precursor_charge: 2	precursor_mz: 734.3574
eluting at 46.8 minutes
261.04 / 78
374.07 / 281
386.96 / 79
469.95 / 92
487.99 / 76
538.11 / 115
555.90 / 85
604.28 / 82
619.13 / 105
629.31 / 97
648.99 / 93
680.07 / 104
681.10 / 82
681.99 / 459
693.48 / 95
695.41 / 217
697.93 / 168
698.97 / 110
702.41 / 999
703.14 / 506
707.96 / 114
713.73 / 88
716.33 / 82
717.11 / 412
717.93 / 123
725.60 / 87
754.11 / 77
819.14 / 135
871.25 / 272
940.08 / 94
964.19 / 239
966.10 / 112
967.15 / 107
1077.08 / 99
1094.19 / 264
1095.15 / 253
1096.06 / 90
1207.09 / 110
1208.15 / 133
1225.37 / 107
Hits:
1. M(+15.99)LIQM(+15.99)AETELEK [90%]
Mods: oxidation on M1 and oxidation on M5; Theoretical neutral mass: 1466.6997 Da; Explained intensity: 26%; Neutral mass: 1466.700 Da; Order taken from the database: M1-L2, A6-E7, T8-K12
Peak identities: y5 (619.13), y7 (819.14), y8 (966.10), y9 (1094.19), y10 (1207.09), y10++ (604.28), b2 (261.04), b3 (374.07), b5 (648.99), b6-NH3 (703.14)

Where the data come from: Protein digestion was performed with trypsin. Fragmented using CID. MS2 resolution: low (0.5 m/z tolerance).